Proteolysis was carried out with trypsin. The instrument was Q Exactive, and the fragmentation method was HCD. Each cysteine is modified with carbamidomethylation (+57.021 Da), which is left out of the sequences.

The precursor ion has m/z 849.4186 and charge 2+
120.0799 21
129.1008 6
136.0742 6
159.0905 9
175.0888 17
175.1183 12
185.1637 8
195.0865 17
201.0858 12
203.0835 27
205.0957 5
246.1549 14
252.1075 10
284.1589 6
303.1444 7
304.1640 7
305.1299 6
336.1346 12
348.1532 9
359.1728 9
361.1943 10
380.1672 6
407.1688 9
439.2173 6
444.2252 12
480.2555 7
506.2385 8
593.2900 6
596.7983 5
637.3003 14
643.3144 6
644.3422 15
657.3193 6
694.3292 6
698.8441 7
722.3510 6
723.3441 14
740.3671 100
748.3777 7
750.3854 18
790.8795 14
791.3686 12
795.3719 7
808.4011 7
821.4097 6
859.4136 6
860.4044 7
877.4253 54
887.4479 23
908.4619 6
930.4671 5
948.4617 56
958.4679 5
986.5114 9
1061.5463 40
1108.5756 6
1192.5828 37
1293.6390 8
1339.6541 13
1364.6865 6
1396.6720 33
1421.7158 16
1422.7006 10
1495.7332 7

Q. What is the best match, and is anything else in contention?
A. MAVGFMLAHPYGFTR
P(correct): 99%

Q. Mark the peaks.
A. Imm-F 120.0799; Imm-Y 136.0742; a2 175.0888; y1 175.1183; b2 203.0835; internal-GF 205.0957; internal-VGF 304.1640; internal-GFM 336.1346; b4 359.1728; y7²⁺ 439.2173; y4 480.2555; b5 506.2385; y10²⁺ 596.7983; y5 643.3144; y12²⁺ 698.8441; y6-H2O 722.3510; y6-NH3 723.3441; y6 740.3671; y13²⁺ 748.3777; b8 821.4097; y7-H2O 859.4136; y7-NH3 860.4044; y7 877.4253; y8-H2O 930.4671; y8 948.4617; b9 958.4679; y9 1061.5463; y10 1192.5828; y11 1339.6541; y12 1396.6720; y13 1495.7332

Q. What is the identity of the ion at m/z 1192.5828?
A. The peak at m/z 1192.5828 is assigned to y10, which represents the last 10 residues (MLAHPYGFTR), charge 1+.

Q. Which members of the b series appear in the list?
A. b2, b4, b5, b8 and b9.

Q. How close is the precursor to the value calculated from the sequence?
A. The m/z should be 849.4182 in theory, so the error is +0.5 ppm.

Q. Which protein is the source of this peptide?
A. Pancreatic alpha-amylase (AMY2A, P04746), residues 338 to 352; it is shared, with other genes numbering 2.